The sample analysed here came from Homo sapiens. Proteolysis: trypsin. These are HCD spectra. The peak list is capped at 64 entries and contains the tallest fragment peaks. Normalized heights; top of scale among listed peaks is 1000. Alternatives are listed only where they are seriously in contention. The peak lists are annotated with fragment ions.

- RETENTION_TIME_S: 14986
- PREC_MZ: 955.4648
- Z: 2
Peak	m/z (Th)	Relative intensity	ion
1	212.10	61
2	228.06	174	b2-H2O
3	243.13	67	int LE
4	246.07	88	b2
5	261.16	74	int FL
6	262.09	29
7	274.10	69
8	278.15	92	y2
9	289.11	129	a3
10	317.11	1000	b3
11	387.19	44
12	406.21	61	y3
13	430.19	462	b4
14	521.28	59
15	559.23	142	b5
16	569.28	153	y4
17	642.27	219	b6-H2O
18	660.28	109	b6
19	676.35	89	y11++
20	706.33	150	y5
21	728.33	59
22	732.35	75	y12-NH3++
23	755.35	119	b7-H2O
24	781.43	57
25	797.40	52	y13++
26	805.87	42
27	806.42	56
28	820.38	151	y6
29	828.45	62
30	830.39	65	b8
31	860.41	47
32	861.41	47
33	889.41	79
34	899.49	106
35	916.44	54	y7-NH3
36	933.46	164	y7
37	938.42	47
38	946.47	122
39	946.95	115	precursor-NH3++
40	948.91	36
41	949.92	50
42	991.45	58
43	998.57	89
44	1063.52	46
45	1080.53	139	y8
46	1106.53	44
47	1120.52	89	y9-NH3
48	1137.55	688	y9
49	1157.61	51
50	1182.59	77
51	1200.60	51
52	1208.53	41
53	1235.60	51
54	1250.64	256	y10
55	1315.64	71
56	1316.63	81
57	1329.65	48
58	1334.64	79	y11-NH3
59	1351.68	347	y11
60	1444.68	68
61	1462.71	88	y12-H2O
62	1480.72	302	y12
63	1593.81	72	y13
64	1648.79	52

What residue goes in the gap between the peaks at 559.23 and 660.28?
Gap: 101.05 | Match: threonine (T) | Residue mass: 101.05

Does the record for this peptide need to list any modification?
Yes, the peptide carries carbamylation on the N-terminus.

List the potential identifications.
[Carbamyl]-SDALETLGFLNHYQMK
P(correct): 99%

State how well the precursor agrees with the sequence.
We calculate m/z 955.4593, so the error is +5.8 ppm.

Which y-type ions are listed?
y2, y3, y4, y5, y6, y7, y8, y9, y10, y11, y12 and y13.

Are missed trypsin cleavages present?
None present.

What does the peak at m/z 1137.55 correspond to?
The peak at m/z 1137.55 is the ion y9, which here means the last 9 residues (GFLNHYQMK), charge 1+.